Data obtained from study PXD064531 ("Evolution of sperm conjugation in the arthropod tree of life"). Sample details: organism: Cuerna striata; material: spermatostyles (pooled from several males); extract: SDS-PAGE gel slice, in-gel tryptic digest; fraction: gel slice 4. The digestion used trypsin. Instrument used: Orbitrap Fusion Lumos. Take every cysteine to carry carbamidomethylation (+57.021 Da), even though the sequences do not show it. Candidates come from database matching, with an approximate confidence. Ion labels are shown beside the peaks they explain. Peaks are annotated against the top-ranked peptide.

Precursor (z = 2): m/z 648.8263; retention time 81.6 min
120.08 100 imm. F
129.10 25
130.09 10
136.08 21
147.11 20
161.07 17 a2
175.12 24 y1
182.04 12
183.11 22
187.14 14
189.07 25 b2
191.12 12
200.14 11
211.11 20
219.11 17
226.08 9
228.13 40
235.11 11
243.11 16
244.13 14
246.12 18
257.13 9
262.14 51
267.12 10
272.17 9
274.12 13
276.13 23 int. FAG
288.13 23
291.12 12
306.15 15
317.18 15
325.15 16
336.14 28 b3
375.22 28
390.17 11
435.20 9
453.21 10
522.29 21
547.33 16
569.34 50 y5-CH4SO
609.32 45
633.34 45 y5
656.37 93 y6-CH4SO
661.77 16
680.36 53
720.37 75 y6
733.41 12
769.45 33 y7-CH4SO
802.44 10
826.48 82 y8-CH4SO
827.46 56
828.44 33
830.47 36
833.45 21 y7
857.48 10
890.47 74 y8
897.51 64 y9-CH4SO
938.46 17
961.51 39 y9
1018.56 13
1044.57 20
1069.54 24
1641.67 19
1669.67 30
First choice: GMFAGLSPTM(ox)LR, 0.99
Monoisotopic mass: 1295.6366 Da
Precursor error: +1.1 ppm
Explained intensity: 45%
Bonds covered: 7 of 11
Source protein: Mitochondrial carrier protein (g.18897, A0A1B6FGU0)
Protein positions: 33-44
Residues whose order the peaks leave open: G1-M2, P8-L11